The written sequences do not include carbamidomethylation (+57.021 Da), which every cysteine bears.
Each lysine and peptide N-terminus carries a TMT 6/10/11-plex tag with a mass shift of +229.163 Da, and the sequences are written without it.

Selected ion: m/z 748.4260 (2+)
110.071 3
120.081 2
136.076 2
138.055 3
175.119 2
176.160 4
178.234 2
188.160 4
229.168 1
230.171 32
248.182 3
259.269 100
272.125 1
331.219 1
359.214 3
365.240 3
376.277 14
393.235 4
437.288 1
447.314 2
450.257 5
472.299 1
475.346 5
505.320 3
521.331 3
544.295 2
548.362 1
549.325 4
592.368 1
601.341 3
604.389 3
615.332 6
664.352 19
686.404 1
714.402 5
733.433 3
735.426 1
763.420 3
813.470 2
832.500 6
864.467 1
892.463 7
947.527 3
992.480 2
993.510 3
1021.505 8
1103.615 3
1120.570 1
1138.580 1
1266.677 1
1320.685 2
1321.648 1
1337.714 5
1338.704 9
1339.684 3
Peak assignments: y(1) = 376.277 | y(2) = 475.346 | y(3) = 604.389 | y(4) = 733.433 | y(5) = 832.500 | y(6) = 947.527 | y(8) = 1103.615 | b(1) = 393.235 | b(2) = 450.257 | b(3) = 549.325 | b(4) = 664.352 | b(5) = 763.420 | b(6) = 892.463 | b(7) = 1021.505 | b(8) = 1120.570 | a(1) = 365.240 | a(3) = 521.331 | a(5) = 735.426 | a(6) = 864.467 | a(7) = 993.510 | int GVD = 272.125 | imm(Y) = 136.076 | cleaved tag = 230.171
Proposed peptide: YGVDVEEVK, 0.99
Molecular formula: C62[13C]8H112N12[15N]2O21
Intensity explained: 43%
Bonds covered: 8 of 8
From protein: SpoIVD-associated factor A (safA, O32062)
Protein positions: 19-27
Order not fixed by the main ion series: none

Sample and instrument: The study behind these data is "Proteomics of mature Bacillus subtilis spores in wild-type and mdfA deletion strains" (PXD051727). The sample was prepared from Bacillus subtilis PY79. Conditions of this sample: strain: PY79; material: mature spores; extract: high pH reversed-phase peptide fraction; fraction: 1. Proteins were proteolysed with trypsin. These spectra were measured on Orbitrap Fusion.